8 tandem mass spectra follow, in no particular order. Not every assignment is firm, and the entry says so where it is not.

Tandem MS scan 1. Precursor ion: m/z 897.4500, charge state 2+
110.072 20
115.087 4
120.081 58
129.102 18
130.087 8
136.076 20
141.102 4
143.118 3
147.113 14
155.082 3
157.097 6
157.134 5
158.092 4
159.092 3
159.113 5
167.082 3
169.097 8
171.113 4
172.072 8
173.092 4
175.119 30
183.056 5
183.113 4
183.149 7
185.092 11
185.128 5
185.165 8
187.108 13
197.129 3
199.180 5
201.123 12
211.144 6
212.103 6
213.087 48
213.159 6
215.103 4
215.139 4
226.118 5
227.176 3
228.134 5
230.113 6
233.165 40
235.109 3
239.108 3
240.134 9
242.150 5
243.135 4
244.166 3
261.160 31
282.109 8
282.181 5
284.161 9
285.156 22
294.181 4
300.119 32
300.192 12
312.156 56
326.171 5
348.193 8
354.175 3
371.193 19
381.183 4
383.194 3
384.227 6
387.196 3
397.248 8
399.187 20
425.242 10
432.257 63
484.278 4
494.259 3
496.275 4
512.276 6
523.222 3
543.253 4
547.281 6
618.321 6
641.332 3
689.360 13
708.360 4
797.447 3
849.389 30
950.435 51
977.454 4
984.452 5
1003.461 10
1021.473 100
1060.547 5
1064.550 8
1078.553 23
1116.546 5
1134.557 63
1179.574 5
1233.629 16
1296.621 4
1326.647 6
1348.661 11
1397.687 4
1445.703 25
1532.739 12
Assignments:
| m/z | ion |
|---|---|
| 175.119 | y(1) +R |
| 432.257 | y(4) +GTV |
| 547.281 | y(5) +D |
| 618.321 | y(6) +A |
| 689.360 | y(7) +A |
| 849.389 | y(8) +C(cam) |
| 950.435 | y(9) +T |
| 1021.473 | y(10) +A |
| 1134.557 | y(11) +I |
| 1233.629 | y(12) +V |
| 1348.661 | y(13) +D |
| 1445.703 | y(14) +P |
| 1532.739 | y(15) +S |
| 261.160 | b(2) +FL |
| 348.193 | b(3) +S |
| 158.092 | y(1)-17 |
| 1003.461 | y(10)-18 |
| 1116.546 | y(11)-18 |
| 641.332 | b(6)-18 |
| 233.165 | a(2) |
| 155.082 | AT-18 internal |
| 157.097 | SP-28 internal |
| 157.134 | IA-28 internal |
| 167.082 | SP-18 internal |
| 173.092 | AT internal |
| 183.113 | LS-18 internal |
| 185.092 | SP internal |
| 185.128 | IA internal |
| 185.165 | VI-28 internal |
| 187.108 | DV-28 internal |
| 201.123 | LS internal |
| 213.087 | PD internal |
| 213.159 | VI internal |
| 215.103 | DV internal |
| 282.109 | SPD-18 internal |
| 300.119 | SPD internal |
| 312.156 | PDV internal |
| 399.187 | SPDV internal |
| 425.242 | PDVI internal |
| 496.275 | PDVIA internal |
| 120.081 | immonium F |
Candidate: FLSPDVIATC(cam)AADGTVR via the M+1 peak
Chance of being right: 99%

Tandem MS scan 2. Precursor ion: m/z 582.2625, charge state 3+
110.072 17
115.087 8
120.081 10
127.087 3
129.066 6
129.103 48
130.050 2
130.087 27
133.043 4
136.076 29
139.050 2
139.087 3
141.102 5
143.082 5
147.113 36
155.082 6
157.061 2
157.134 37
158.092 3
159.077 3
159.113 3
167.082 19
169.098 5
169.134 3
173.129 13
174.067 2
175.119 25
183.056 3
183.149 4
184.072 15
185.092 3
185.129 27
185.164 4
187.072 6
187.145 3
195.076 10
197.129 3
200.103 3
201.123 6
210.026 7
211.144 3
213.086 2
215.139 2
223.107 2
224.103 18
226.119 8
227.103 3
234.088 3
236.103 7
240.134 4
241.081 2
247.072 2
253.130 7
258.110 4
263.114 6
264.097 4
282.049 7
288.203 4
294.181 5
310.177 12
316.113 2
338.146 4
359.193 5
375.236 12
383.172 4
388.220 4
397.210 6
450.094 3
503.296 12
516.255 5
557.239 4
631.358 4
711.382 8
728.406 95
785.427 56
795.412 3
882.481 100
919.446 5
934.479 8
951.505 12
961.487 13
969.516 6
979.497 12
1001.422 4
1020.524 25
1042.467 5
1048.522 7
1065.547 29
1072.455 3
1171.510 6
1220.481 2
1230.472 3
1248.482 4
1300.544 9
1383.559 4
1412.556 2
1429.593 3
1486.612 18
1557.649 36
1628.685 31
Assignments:
| m/z | ion |
|---|---|
| 147.113 | y(1) +K |
| 310.177 | y(2) +Y |
| 397.210 | y(3) +S |
| 557.239 | y(4) +C(cam) |
| 1042.467 | y(8) |
| 1171.510 | y(9) +E |
| 1300.544 | y(10) +E |
| 1429.593 | y(11) +E |
| 1486.612 | y(12) +G |
| 1557.649 | y(13) +A |
| 1628.685 | y(14) +A |
| 185.129 | b(2) +IA |
| 129.103 | y(1)-18 |
| 130.087 | y(1)-17 |
| 1412.556 | y(11)-17 |
| 157.134 | a(2) |
| 200.103 | AAG internal |
| 258.110 | AGE internal |
| 316.113 | GEE internal |
| 133.043 | immonium C(cam) |
| 136.076 | immonium Y |
Candidate: IAAGEEEAREEC(cam)SYK via the M+3 peak
Chance of being right: 99%

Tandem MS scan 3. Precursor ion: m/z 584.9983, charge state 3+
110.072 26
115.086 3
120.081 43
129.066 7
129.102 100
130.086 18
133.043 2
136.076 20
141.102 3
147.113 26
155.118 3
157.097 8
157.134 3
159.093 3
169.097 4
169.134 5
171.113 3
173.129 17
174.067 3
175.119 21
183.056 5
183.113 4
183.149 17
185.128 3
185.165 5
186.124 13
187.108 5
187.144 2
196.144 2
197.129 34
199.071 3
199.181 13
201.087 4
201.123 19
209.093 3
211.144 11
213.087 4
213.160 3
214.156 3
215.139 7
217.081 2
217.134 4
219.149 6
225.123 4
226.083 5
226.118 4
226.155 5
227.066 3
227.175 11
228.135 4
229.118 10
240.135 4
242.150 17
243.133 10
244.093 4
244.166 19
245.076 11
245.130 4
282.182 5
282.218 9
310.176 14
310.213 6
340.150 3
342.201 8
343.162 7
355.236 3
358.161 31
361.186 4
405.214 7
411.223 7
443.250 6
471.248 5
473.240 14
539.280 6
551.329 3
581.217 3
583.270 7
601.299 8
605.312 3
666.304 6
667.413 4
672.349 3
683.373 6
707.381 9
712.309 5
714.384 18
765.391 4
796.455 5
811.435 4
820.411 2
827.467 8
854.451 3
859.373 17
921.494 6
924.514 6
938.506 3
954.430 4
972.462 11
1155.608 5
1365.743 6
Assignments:
| m/z | ion |
|---|---|
| 147.113 | y(1) +K |
| 310.176 | y(2) +Y |
| 473.240 | y(3) +Y |
| 601.299 | y(4) +Q |
| 714.384 | y(5) +L |
| 827.467 | y(6) +I |
| 1155.608 | y(9) +AEQ |
| 1365.743 | y(11) +PI |
| 683.373 | y(11)^2 |
| 201.123 | b(2) +LS |
| 242.150 | b(5)^2 +GKP |
| 667.413 | b(7) +IA |
| 796.455 | b(8) +E |
| 924.514 | b(9) +Q |
| 129.102 | y(1)-18 |
| 130.086 | y(1)-17 |
| 938.506 | y(7)-17 |
| 183.113 | b(2)-18 |
| 240.135 | b(3)-18 |
| 173.129 | a(2) |
| 282.182 | PIA internal |
| 355.236 | QIL internal |
| 405.214 | LQY internal |
| 411.223 | PIAE internal |
| 539.280 | PIAEQ internal |
| 136.076 | immonium Y |
Candidate: LSGKPIAEQILQYYK via the M+2 peak
Chance of being right: 99%

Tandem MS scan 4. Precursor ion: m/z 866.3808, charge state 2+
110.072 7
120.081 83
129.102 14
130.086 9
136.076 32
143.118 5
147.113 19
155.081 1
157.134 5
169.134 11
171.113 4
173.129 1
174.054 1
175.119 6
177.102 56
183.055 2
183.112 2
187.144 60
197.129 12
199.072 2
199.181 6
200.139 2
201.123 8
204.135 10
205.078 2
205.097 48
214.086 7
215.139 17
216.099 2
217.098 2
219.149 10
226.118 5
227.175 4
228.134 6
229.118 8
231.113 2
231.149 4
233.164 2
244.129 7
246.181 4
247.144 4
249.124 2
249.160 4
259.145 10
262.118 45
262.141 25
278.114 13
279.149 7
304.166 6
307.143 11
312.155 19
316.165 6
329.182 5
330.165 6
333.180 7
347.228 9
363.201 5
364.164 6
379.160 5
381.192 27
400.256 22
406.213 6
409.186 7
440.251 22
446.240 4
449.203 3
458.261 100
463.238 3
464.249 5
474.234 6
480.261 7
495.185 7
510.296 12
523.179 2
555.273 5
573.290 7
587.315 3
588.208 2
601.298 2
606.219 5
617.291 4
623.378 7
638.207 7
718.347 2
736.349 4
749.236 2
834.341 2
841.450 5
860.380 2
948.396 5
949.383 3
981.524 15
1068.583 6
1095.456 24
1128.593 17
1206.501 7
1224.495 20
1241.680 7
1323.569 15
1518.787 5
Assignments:
| m/z | ion |
|---|---|
| 147.113 | y(1) +K |
| 262.141 | y(2) +D |
| 458.261 | y(4) +PV |
| 573.290 | y(5) +D |
| 736.349 | y(6) +Y |
| 948.396 | y(8) +D(-h2o)D |
| 1095.456 | y(9) +F |
| 1224.495 | y(10) +E |
| 1323.569 | y(11) +V |
| 205.097 | b(2) +GF |
| 262.118 | b(3) +G |
| 409.186 | b(4) +F |
| 129.102 | y(1)-18 |
| 130.086 | y(1)-17 |
| 244.129 | y(2)-18 |
| 440.251 | y(4)-18 |
| 555.273 | y(5)-18 |
| 718.347 | y(6)-18 |
| 834.341 | y(7)-17 |
| 1206.501 | y(10)-18 |
| 177.102 | a(2) |
| 381.192 | a(4) |
| 169.134 | PV-28 internal |
| 197.129 | PV internal |
| 201.123 | VE-28 internal |
| 219.149 | FV-28 internal |
| 229.118 | VE internal |
| 247.144 | FV internal |
| 304.166 | GFV internal |
| 312.155 | DPV internal |
| 523.179 | FD(-h2o)DY internal |
| 120.081 | immonium F |
| 136.076 | immonium Y |
Candidate: GFGFVEFD(-h2o)DYDPVDK
Chance of being right: 50%
Lower-ranked matches: GFGFVEFDD(-h2o)YDPVDK (prob. 35%)

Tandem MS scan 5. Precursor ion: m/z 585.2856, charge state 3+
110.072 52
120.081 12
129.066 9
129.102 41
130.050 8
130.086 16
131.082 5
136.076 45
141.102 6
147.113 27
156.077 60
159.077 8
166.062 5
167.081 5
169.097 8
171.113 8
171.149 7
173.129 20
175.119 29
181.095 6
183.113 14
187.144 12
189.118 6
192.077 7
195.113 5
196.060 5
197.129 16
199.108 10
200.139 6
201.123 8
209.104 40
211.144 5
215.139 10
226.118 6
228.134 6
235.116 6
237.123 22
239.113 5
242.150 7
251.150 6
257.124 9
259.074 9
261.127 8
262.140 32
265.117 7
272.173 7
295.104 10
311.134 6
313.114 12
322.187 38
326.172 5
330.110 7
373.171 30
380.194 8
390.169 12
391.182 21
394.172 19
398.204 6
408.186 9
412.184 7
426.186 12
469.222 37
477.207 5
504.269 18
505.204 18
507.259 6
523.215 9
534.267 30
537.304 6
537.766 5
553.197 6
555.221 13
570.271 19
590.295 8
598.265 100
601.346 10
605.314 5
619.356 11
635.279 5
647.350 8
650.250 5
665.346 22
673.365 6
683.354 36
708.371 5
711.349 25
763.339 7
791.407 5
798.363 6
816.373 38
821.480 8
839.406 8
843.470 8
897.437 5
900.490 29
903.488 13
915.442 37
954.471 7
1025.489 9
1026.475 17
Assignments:
| m/z | ion |
|---|---|
| 147.113 | y(1) +K |
| 262.140 | y(2) +D |
| 391.182 | y(3) +E |
| 504.269 | y(4) +I |
| 605.314 | y(5) +T |
| 816.373 | y(8) +N(-nh3)GG |
| 915.442 | y(9) +V |
| 209.104 | b(2) +AH |
| 322.187 | b(3) +I |
| 469.222 | b(4) +M(ox) |
| 235.116 | b(4)^2 |
| 598.265 | b(5) +E |
| 711.349 | b(6) +I |
| 839.406 | b(7) +Q |
| 129.102 | y(1)-18 |
| 130.086 | y(1)-17 |
| 373.171 | y(3)-18 |
| 798.363 | y(8)-18 |
| 897.437 | y(9)-18 |
| 1025.489 | y(10)-18 |
| 1026.475 | y(10)-17 |
| 534.267 | b(5)-64 |
| 647.350 | b(6)-64 |
| 570.271 | a(5) |
| 683.354 | a(6) |
| 131.082 | GT-28 internal |
| 159.077 | GT internal |
| 187.144 | TI-28 internal |
| 197.129 | TI-18 internal |
| 200.139 | QV-28 internal |
| 215.139 | TI internal |
| 228.134 | QV internal |
| 242.150 | IQ internal |
| 251.150 | HI internal |
| 261.127 | IM(ox) internal |
| 311.134 | VN(-nh3)GG internal |
| 313.114 | N(-nh3)GGT internal |
| 390.169 | IM(ox)E internal |
| 110.072 | immonium H |
Candidate: AHIM(ox)EIQVN(-nh3)GGTIEDK
Chance of being right: 70%

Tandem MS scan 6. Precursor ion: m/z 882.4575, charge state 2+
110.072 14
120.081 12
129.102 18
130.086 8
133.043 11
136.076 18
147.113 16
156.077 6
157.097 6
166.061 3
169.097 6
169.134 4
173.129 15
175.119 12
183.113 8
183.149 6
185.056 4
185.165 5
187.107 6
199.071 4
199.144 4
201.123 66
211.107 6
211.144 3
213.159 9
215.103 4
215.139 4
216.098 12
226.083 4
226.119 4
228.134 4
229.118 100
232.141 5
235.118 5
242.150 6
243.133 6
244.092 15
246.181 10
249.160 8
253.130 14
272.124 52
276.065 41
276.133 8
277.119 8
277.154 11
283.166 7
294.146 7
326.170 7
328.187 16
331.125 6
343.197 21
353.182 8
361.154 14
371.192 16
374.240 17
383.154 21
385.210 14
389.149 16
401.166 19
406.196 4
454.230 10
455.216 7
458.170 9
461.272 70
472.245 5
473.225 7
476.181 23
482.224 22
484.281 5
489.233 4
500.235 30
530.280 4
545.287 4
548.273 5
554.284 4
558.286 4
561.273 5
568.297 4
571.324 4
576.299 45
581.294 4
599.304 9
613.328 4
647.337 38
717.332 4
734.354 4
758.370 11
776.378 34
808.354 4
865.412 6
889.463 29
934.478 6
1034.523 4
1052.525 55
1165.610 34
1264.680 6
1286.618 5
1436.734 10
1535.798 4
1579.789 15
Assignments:
| m/z | ion |
|---|---|
| 147.113 | y(1) +K |
| 246.181 | y(2) +V |
| 374.240 | y(4) +GA |
| 461.272 | y(5) +S |
| 576.299 | y(6) +N(deam) |
| 647.337 | y(7) +A |
| 776.378 | y(8) +E |
| 889.463 | y(9) +I |
| 1052.525 | y(10) +Y |
| 1165.610 | y(11) +I |
| 1264.680 | y(12) +V |
| 1436.734 | y(14) +GD |
| 1535.798 | y(15) +V |
| 229.118 | b(2) +VE |
| 328.187 | b(3) +V |
| 385.210 | b(4) +G |
| 500.235 | b(5) +D |
| 599.304 | b(6) +V |
| 129.102 | y(1)-18 |
| 130.086 | y(1)-17 |
| 558.286 | y(6)-18 |
| 758.370 | y(8)-18 |
| 1034.523 | y(10)-18 |
| 211.107 | b(2)-18 |
| 482.224 | b(5)-18 |
| 581.294 | b(6)-18 |
| 1286.618 | b(12)-17 |
| 201.123 | a(2) |
| 157.097 | VG internal |
| 185.165 | VI-28 internal |
| 187.107 | DV-28 internal |
| 213.159 | VI internal |
| 215.103 | DV internal |
| 215.139 | IE-28 internal |
| 216.098 | SGA internal |
| 228.134 | GAV internal |
| 243.133 | IE internal |
| 249.160 | IY-28 internal |
| 272.124 | VGD internal |
| 277.154 | IY internal |
| 331.125 | AN(deam)SG internal |
| 371.192 | VGDV internal |
| 401.166 | EVGD internal |
| 406.196 | YIE internal |
| 136.076 | immonium Y |
Candidate: VEVGDVIYIEAN(deam)SGAVK
Chance of being right: 99%

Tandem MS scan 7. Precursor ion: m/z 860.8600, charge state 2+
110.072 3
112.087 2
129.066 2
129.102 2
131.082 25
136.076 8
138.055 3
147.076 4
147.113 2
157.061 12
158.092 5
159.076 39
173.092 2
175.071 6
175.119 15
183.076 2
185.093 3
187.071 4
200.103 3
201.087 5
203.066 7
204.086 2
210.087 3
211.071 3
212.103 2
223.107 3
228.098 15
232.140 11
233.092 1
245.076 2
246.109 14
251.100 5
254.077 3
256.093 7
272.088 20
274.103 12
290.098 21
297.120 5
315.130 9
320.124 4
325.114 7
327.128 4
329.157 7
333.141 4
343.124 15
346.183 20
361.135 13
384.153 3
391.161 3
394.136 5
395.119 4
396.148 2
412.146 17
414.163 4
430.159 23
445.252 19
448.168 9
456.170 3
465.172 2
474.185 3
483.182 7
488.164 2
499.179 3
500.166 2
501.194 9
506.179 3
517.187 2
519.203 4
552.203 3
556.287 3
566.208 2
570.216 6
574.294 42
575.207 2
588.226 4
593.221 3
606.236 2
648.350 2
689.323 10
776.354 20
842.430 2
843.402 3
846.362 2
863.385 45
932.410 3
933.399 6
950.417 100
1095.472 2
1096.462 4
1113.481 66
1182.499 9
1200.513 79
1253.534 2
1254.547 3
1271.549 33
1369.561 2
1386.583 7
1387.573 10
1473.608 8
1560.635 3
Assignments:
| m/z | ion |
|---|---|
| 175.119 | y(1) +R |
| 232.140 | y(2) +G |
| 346.183 | y(3) +N |
| 445.252 | y(4) +V |
| 574.294 | y(5) +E |
| 689.323 | y(6) +D |
| 776.354 | y(7) +S |
| 863.385 | y(8) +S |
| 950.417 | y(9) +S |
| 1113.481 | y(10) +Y |
| 1200.513 | y(11) +S |
| 1271.549 | y(12) +A |
| 1386.583 | y(13) +D |
| 1473.608 | y(14) +S |
| 1560.635 | y(15) +S |
| 159.076 | b(2) +SA |
| 246.109 | b(3) +S |
| 333.141 | b(4) +S |
| 448.168 | b(5) +D |
| 519.203 | b(6) +A |
| 606.236 | b(7) +S |
| 158.092 | y(1)-17 |
| 329.157 | y(3)-17 |
| 556.287 | y(5)-18 |
| 846.362 | y(8)-17 |
| 932.410 | y(9)-18 |
| 933.399 | y(9)-17 |
| 1095.472 | y(10)-18 |
| 1096.462 | y(10)-17 |
| 1182.499 | y(11)-18 |
| 1253.534 | y(12)-18 |
| 1369.561 | y(13)-17 |
| 228.098 | b(3)-18 |
| 315.130 | b(4)-18 |
| 430.159 | b(5)-18 |
| 501.194 | b(6)-18 |
| 588.226 | b(7)-18 |
| 131.082 | a(2) |
| 147.076 | SS-28 internal |
| 157.061 | SS-18 internal |
| 175.071 | SS internal |
| 187.071 | DA internal |
| 203.066 | SD internal |
| 245.076 | DE internal |
| 256.093 | SDA-18 internal |
| 272.088 | SSD-18 internal |
| 274.103 | SDA internal |
| 290.098 | SSD internal |
| 361.135 | ASSD internal |
| 112.087 | immonium R-17 |
| 136.076 | immonium Y |
| 1254.547 | y(12)-18 13C |
Candidate: SASSDASYSSSDEVNGR via the M+2 peak
Chance of being right: 99%

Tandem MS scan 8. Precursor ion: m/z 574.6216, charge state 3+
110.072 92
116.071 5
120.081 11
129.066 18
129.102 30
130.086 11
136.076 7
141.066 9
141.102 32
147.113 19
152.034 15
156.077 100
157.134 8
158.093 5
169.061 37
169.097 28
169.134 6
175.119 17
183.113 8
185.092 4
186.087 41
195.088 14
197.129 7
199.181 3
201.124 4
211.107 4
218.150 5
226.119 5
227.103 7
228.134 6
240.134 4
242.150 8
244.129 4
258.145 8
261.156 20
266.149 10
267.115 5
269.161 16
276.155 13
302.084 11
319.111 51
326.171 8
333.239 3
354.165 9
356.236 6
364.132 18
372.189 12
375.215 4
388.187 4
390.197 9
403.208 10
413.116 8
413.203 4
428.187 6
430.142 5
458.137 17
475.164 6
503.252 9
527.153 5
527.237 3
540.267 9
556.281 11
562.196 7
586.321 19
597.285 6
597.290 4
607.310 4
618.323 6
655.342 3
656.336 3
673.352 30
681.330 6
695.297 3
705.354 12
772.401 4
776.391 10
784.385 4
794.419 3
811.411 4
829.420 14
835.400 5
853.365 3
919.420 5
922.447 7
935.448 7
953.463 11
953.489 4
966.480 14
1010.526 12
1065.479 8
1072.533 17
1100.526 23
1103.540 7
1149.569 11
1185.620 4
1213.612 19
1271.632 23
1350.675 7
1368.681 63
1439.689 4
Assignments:
| m/z | ion |
|---|---|
| 156.077 | y(1) +H |
| 269.161 | y(2) +L |
| 772.401 | y(7) |
| 829.420 | y(8) +G |
| 966.480 | y(9) +H |
| 1103.540 | y(10) +H |
| 1271.632 | y(12) +PA |
| 1368.681 | y(13) +P |
| 186.087 | b(2) +GQ |
| 811.411 | y(8)-18 |
| 1350.675 | y(13)-18 |
| 169.061 | b(2)-17 |
| 158.093 | a(2) |
| 266.149 | PAP internal |
| 403.208 | PPAH internal |
| 540.267 | PPAHH internal |
| 597.290 | PPAHHG internal |
| 110.072 | immonium H |
| 120.081 | immonium F |
Candidate: GQPAPPAHHGPTTGFLH
Chance of being right: 99%

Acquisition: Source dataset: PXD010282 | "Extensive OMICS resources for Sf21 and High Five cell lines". Species listed for the study: Spodoptera frugiperda and Trichoplusia ni. enzyme=trypsin. Fragment m/z values are singly charged equivalents where a charge could be assigned, and as recorded otherwise.